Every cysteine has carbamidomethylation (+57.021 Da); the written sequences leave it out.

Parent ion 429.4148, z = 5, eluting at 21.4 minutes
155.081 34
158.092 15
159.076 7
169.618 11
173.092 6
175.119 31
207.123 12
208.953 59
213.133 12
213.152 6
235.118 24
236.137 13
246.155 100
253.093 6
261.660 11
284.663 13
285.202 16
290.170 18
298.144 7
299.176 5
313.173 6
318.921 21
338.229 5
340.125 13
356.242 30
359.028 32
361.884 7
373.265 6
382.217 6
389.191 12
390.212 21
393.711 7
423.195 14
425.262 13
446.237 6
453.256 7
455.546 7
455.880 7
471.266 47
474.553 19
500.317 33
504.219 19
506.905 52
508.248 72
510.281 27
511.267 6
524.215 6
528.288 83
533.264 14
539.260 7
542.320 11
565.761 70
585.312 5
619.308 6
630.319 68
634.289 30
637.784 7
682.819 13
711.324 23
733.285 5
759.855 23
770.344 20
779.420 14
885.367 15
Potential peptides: {"RKADGPPGPHDGGDRPSAEAR": 0.99}
Calculated mass: 2142.0315 Da
Precursor mass error: +2.9 ppm
Matched intensity: 74%
Bonds covered: 16 of 20
Protein: TBC1 domain family member 10B (TBC1D10B, Q4KMP7)
Position in protein: 783-803
Species: Homo sapiens
Observed mass: 2142.038 Da
Order taken from the database: R1-K2, G12-D14, A18-E19
Peak annotations: int(GP) 155.08, y1-NH3 158.09, int(SA) 159.08, b3-H2O++ 169.62, y1 175.12, int(PH-CO) 207.12, int(PH) 235.12, b4++ 236.14, y2 246.16, int(HD) 253.09, b2 285.20, b6++ 313.17, b3-H2O 338.23, b3 356.24, int(PGPH) 389.19, b8++ 390.21, y7++ 393.71, y12+++ 423.20, y4 446.24, b4-H2O 453.26, y13+++ 455.55, y13+++ M+1 455.88, b4 471.27, y14+++ 474.55, int(PGPHD) 504.22, y15+++ 506.91, y10++ 508.25, b5-H2O 510.28, b5-NH3 511.27, b5 528.29, y5 533.26, y16+++ 539.26, y11++ 565.76, y6 630.32, y12++ 634.29, y13++ 682.82, y14++ 711.32, y15++ 759.86, b8 779.42

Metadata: Organism: Homo sapiens. Sample details: material: cultured cells; fraction: HILIC fraction 14. Enzyme: trypsin. Fragmentation mode: HCD.